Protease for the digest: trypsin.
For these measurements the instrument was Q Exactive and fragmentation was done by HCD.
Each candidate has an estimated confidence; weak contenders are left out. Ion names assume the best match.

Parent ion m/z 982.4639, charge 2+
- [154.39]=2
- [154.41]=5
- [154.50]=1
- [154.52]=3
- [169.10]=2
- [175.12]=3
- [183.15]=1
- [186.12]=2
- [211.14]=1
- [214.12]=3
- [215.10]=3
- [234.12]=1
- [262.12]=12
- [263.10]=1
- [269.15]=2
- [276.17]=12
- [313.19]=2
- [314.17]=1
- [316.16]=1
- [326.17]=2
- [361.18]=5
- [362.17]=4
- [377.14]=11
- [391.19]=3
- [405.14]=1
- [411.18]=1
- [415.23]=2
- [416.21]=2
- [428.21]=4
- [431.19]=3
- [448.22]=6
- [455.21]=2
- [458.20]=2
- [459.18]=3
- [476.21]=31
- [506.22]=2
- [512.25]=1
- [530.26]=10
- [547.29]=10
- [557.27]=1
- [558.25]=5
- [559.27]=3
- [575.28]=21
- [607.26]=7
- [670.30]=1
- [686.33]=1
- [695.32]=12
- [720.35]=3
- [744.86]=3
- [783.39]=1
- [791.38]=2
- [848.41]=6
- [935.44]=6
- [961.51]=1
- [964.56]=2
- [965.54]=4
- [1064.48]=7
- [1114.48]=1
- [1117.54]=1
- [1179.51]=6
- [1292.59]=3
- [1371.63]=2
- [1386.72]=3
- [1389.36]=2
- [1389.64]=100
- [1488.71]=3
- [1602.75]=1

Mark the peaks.
- y1 +R, 175.12
- y2 +T, 276.17
- y3 +D, 391.19
- y4 +D, 506.22
- y5 +T, 607.26
- y6 +I, 720.35
- y7 +A, 791.38
- y8 +G, 848.41
- y10 +DT, 1064.48
- y11 +N(deam), 1179.51
- y12 +L, 1292.59
- y13 +P, 1389.64
- y13^2, 695.32
- y14 +V, 1488.71
- y14^2, 744.86
- y15 +N, 1602.75
- b2 +VD, 215.10
- b3 +F, 362.17
- b4 +N, 476.21
- b5 +V, 575.28
- y13-H2O, 1371.63
- y13-H2O^2, 686.33
- b4-H2O, 458.20
- b4-NH3, 459.18
- b5-H2O, 557.27
- b5-NH3, 558.25
- a4, 448.22
- a5, 547.29
- int. PL-CO, 183.15
- int. NV-CO, 186.12
- int. PL, 211.14
- int. NV, 214.12
- int. FN-CO, 234.12
- int. FN, 262.12
- int. PLN(deam), 326.17
- int. FNV, 361.18
- int. DFN, 377.14

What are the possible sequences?
VDFNVPLN(deam)DTGAITDDTR (confidence 99%)

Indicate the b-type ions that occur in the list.
b2, b3, b4 and b5.